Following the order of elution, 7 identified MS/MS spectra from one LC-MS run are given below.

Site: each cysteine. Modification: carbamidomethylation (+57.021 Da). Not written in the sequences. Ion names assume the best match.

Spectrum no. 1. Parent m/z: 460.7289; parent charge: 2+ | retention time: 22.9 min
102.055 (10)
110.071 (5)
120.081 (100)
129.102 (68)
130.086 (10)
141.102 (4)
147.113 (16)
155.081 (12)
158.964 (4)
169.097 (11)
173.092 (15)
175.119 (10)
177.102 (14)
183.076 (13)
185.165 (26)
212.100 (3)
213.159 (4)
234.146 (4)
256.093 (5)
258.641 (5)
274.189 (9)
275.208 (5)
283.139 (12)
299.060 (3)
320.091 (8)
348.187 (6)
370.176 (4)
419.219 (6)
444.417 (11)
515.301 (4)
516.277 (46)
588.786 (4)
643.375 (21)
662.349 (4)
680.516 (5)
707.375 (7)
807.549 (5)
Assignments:
ion	m/z
y1+	147.113
y2+	234.146
y3+	348.187
y4+	419.219
y5+	516.277
y5++	258.641
y1-H2O+	129.102
y1-NH3+	130.086
b2-H2O+	183.076
a1+	102.055
a2+	173.092
int(PA-CO)	141.102
int(PA)	169.097
int(PAN)	283.139
Imm-F	120.081
Peptide: EAGFPANSK 0.99
Error: +3.6 ppm | Protein match: DNA-directed RNA polymerase subunit beta (rpoB, A0A0B7GX19) | Precursor neutral mass: 919.443 Da | Residues the ladder does not order: E1-F4

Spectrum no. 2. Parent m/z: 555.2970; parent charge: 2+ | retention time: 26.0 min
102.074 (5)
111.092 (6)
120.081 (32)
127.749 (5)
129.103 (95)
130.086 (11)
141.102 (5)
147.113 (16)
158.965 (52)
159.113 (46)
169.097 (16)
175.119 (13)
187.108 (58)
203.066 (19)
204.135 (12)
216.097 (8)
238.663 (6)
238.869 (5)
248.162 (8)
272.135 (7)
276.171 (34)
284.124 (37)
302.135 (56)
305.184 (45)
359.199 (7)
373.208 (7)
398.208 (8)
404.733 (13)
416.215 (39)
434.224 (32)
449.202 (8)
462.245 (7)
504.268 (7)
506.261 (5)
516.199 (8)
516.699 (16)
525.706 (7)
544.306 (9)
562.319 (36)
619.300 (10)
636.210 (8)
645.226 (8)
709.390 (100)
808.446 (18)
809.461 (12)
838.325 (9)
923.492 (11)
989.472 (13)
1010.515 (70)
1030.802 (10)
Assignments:
ion	m/z
y1+	147.113
y2+	204.135
y3+	305.184
y4+	434.224
y5+	562.319
y6+	709.390
y7+	808.446
y7++	404.733
y8+	923.492
y8++	462.245
y9+	1010.515
b2+	187.108
b3+	302.135
y1-H2O+	129.103
y1-NH3+	130.086
y4-H2O+	416.215
y5-H2O+	544.306
b2-H2O+	169.097
b3-H2O+	284.124
a2+	159.113
int(SD)	203.066
int(FK)	276.171
int(SDVF)	449.202
int(FKET)	506.261
Imm-F	120.081
Peptide: VSDVFKETGK 0.99
Error: +2.7 ppm | Precursor neutral mass: 1108.579 Da | Residues the ladder does not order: none

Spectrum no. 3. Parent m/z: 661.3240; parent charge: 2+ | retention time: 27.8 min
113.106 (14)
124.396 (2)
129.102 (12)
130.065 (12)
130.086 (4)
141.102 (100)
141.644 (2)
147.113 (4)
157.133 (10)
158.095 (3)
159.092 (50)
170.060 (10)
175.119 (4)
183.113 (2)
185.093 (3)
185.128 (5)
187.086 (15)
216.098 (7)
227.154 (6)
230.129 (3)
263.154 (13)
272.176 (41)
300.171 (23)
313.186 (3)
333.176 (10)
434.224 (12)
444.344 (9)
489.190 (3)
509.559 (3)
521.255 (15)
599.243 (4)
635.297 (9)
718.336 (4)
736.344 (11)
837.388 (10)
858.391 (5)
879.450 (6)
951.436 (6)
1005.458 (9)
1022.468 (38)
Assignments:
ion	m/z
y1+	147.113
y3+	333.176
y4+	434.224
y5+	521.255
y6+	635.297
y7+	736.344
y8+	837.388
y9+	951.436
y10+	1022.468
b2+	300.171
y1-H2O+	129.102
y1-NH3+	130.086
y7-H2O+	718.336
a2+	272.176
int(NT)	216.098
Imm-W	159.092
Peptide: IWANTTNSTGEK 0.98
Error: +1.9 ppm | Precursor neutral mass: 1320.633 Da | Residues the ladder does not order: I1-W2, G10-E11

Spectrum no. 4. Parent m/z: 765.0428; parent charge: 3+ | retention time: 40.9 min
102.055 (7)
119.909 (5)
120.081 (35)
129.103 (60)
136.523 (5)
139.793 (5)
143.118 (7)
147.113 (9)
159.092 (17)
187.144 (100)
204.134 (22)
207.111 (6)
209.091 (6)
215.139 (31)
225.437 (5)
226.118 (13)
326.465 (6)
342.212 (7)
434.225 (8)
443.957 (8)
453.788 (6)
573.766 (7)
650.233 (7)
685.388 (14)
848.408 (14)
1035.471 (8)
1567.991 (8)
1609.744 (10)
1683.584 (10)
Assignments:
ion	m/z
y1+	147.113
y2+	204.134
y4+	434.225
y8+	848.408
b2+	215.139
b6+	685.388
y1-H2O+	129.103
a2+	187.144
int(NKV)	342.212
Imm-E	102.055
Imm-F	120.081
Imm-W	159.092
Peptide: TLENKVPSNFEWNGKDTEGK 0.90
Error: +1.9 ppm | Precursor neutral mass: 2292.107 Da | Residues the ladder does not order: T1-L2, E3-V6, P7-W12, N13-D16, T17-E18

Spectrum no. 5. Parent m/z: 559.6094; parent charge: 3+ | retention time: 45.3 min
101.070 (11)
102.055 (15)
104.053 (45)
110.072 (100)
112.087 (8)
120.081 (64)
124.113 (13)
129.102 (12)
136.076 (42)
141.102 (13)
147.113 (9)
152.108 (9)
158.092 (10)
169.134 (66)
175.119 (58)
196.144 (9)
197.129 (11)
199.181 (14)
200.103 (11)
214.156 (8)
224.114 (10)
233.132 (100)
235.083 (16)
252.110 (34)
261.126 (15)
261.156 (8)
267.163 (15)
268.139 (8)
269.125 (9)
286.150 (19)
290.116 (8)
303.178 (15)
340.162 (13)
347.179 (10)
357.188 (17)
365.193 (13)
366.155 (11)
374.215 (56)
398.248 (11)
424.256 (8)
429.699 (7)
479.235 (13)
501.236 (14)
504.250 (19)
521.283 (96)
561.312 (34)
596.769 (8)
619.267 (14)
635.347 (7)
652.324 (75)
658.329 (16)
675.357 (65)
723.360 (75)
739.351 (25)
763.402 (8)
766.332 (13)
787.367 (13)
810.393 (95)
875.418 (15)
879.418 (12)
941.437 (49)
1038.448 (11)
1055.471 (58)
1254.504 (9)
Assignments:
ion	m/z
y1+	147.113
b3+	398.248
b5+	658.329
b6+	787.367
y1-H2O+	129.102
y9-H2O++	501.236
b2-NH3+	268.139
Imm-Q	101.070
Imm-E	102.055
Imm-M	104.053
Imm-R-NH3	112.087
Peptide: RQIMEEACNDLGLK 0.90
Error: +2.5 ppm | Protein match: DUF3798 domain-containing protein (FUT82_04205, A0A0B7GZD5) | Precursor neutral mass: 1675.806 Da | Residues the ladder does not order: R1-I3, M4-E5, A7-L13
Another precursor seems to contribute: M(ox)IINHNMSAMFAQR, charge 3, m/z 560.60; its peaks: y1+ 175.119, b2+ 261.126, y2+ 303.178, y3+ 374.215, y4+ 521.283, y5+ 652.324, y6+ 723.360, b6+ 739.351, y7+ 810.393, y8+ 941.437, y9+ 1055.471

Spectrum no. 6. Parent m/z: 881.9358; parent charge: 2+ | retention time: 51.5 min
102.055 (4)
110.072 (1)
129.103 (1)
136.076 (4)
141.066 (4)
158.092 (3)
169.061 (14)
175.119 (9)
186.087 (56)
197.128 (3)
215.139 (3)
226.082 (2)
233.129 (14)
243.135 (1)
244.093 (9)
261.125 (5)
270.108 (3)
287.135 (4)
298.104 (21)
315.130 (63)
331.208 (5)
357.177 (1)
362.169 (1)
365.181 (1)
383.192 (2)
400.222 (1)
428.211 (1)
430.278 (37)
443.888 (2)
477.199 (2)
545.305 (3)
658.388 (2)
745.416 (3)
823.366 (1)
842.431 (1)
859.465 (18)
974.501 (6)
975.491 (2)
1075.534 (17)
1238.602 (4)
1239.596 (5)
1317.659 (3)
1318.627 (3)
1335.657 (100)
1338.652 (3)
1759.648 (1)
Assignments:
ion	m/z
y1+	175.119
y3+	331.208
y4+	430.278
y5+	545.305
y6+	658.388
y7+	745.416
y8+	859.465
y10+	1075.534
y11+	1238.602
y12+	1335.657
b2+	186.087
b3+	315.130
b4+	428.211
y8-NH3+	842.431
y12-NH3+	1318.627
b2-NH3+	169.061
b3-NH3+	298.104
a2+	158.092
a3+	287.135
a4+	400.222
int(EI-CO)	215.139
int(NE-H2O)	226.082
int(PY-CO)	233.129
int(EI)	243.135
int(NE)	244.093
int(PY)	261.125
int(NEI)	357.177
int(PYT)	362.169
int(PYTD)	477.199
Imm-E	102.055
Imm-Y	136.076
y11+ isotope	1239.596
Peptide: ANEIPYTDNSIDVGVR 0.99
Error: +2.1 ppm | Protein match: Pyridine nucleotide-disulfide oxidoreductase (FUT82_09305, A0A0B7GWH3) | Precursor neutral mass: 1761.857 Da | Residues the ladder does not order: A1-N2, T7-D8, G14-V15

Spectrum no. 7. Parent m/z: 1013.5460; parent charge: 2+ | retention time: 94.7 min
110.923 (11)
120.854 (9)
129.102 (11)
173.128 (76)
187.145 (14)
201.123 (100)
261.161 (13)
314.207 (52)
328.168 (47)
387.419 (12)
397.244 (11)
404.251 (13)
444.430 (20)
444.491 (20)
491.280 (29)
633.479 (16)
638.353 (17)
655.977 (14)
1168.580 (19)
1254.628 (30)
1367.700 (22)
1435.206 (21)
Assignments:
ion	m/z
y4+	404.251
y5+	491.280
y6+	638.353
y12+	1254.628
y13+	1367.700
b2+	201.123
b3+	314.207
y1-H2O+	129.102
a2+	173.128
Peptide: TVLMTILSGLETEFSGTVK 0.90
Error: +3.5 ppm | Precursor neutral mass: 2025.077 Da | Residues the ladder does not order: T1-V2, M4-I6, S8-E13, G16-K19

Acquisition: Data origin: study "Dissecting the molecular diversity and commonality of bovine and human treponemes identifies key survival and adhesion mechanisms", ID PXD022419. Sample details: material: cell pellet. The proteins had been digested by trypsin. Mass spectrometer: Q Exactive.